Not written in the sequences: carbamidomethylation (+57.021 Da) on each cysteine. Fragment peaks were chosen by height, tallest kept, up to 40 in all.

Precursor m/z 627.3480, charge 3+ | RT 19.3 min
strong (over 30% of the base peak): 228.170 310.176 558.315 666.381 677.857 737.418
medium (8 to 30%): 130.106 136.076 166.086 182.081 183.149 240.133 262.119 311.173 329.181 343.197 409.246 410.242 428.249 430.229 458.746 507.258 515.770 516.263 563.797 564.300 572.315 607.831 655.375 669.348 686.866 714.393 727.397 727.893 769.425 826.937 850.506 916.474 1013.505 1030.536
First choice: KVDSPKNFNIAGTVVKY
Match probability: 99%
Modified residues: none | Calculated monoisotopic mass: 1879.0203 Da | Error: +1.0 ppm | Source protein: ADAMTS-like protein 2 (Adamtsl2, Q7TSK7) | Location: 270-286
Peak identities: 136.076 = imm(Y); 182.081 = y1; 228.170 = b2; 262.119 = int. NF; 310.176 = y2; 329.181 = int. AGTV; 343.197 = b3; 409.246 = y3; 430.229 = b4; 458.746 = b8++; 507.258 = b9-NH3++; 515.770 = b9++; 563.797 = b10-NH3++; 564.300 = b10-NH3++ 13C; 572.315 = b10++; 607.831 = b11++; 655.375 = b6; 666.381 = y6; 677.857 = b13-H2O++; 686.866 = b13++; 714.393 = int. PKNFNI; 727.397 = b14-H2O++; 727.893 = b14-NH3++; 737.418 = y7; 769.425 = b7; 826.937 = y15++; 850.506 = y8; 1013.505 = b9-NH3; 1030.536 = b9

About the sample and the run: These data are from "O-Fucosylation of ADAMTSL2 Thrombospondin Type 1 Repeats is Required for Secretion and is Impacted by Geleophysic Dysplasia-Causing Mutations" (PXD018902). The analysed material came from Mus musculus. The protease used was chymotrypsin. Fragmentation by HCD; spectra measured on Q Exactive.